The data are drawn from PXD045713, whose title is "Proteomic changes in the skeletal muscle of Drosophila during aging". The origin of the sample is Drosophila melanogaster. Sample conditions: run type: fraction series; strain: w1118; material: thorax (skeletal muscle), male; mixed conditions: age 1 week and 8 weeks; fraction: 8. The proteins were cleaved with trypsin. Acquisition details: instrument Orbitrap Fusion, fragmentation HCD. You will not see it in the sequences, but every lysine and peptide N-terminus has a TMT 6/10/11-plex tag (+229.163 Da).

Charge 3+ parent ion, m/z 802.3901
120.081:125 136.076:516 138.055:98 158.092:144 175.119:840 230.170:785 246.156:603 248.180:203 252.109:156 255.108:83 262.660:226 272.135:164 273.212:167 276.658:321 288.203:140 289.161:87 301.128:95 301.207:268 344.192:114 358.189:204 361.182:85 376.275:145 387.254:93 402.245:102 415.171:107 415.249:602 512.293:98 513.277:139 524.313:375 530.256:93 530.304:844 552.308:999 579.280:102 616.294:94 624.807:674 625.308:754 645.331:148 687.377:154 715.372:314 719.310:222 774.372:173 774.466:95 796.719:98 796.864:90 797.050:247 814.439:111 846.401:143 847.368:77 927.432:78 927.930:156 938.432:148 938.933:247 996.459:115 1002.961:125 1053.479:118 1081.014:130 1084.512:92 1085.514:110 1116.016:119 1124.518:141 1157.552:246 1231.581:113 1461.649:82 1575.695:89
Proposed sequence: ANHYVNGGDFGNREDQINR
Conf.: 0.99
Close rivals: none
Molecular formula: C98[13C]4H154N33[15N]O34 | Calculated monoisotopic mass: 2404.1471 Da | Precursor error: +0.6 ppm | Bond coverage: 12 of 18 | Protein: Large ribosomal subunit protein uL30 (RpL7, P32100) | Location: 228-246 | Organism: Drosophila melanogaster | Order not fixed by the main ion series: N6-D9, F10-R13
Assigned peaks:
imm F: 120.081
imm Y: 136.076
y1-NH3: 158.092
y1: 175.119
cleaved tag: 230.170
internal NH: 252.109
y2-NH3: 272.135
a1: 273.212
b3²⁺: 276.658
y2: 289.161
internal HY: 301.128
b1: 301.207
b4²⁺: 358.189
a2: 387.254
y3: 402.245
internal NHY: 415.171
b2: 415.249
y4-H2O: 512.293
y4-NH3: 513.277
a3: 524.313
y4: 530.304
b3: 552.308
b9²⁺: 579.280
y10-NH3²⁺: 616.294
y10²⁺: 624.807
y10²⁺+i: 625.308
y5: 645.331
a4: 687.377
b4: 715.372
y6: 774.372
p-NH3³⁺: 796.719
p-NH3³⁺+i: 797.050
b5: 814.439
y16²⁺: 927.432
y16²⁺+i: 927.930
b15²⁺: 938.432
b15²⁺+i: 938.933
y9-NH3: 1084.512
y9-NH3+i: 1085.514
b18²⁺: 1116.016
b9: 1157.552
y10-NH3: 1231.581